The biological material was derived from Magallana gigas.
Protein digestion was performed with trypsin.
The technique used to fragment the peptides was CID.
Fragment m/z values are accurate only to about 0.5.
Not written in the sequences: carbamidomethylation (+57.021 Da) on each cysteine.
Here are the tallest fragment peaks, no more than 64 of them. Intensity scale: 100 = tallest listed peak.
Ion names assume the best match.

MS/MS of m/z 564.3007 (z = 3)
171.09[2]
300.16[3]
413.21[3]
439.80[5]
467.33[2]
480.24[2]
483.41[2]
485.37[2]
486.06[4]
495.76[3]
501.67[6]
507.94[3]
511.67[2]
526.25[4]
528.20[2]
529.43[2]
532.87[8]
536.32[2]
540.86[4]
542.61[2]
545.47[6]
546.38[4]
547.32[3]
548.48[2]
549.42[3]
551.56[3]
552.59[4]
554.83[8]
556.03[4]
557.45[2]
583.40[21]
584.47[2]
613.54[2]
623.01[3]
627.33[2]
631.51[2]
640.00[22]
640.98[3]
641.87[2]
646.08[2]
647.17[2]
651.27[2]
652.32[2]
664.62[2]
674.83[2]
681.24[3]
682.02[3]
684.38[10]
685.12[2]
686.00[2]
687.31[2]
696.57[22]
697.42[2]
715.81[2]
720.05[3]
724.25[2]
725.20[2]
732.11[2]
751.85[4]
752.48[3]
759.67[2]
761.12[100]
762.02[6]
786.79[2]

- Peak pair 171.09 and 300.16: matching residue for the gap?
  The spacing comes out at 129.07. That corresponds to glutamate (E), residue mass 129.04.

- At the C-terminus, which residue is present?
  Arginine, symbol R.

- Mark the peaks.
  532.87 is y8^2; 583.40 is y9^2; 640.00 is y10^2; 696.57 is y11^2; 761.12 is y12^2; 171.09 is b2; 300.16 is b3; 413.21 is b4; 526.25 is b5

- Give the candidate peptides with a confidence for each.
  AVELLTMCVEEIKR 99%

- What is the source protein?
  Proteasome subunit beta (CGI_10003170, K1PDC6), residues 156 to 169; number of other genes with the same peptide: 1.

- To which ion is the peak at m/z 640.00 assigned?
  Ion: y10^2. m/z: 640.00. Corresponds to the last 10 residues (LTMCVEEIKR), charge 2+.

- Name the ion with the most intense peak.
  The m/z 761.12 peak is y12^2, meaning the last 12 residues (ELLTMCVEEIKR), charge 2+.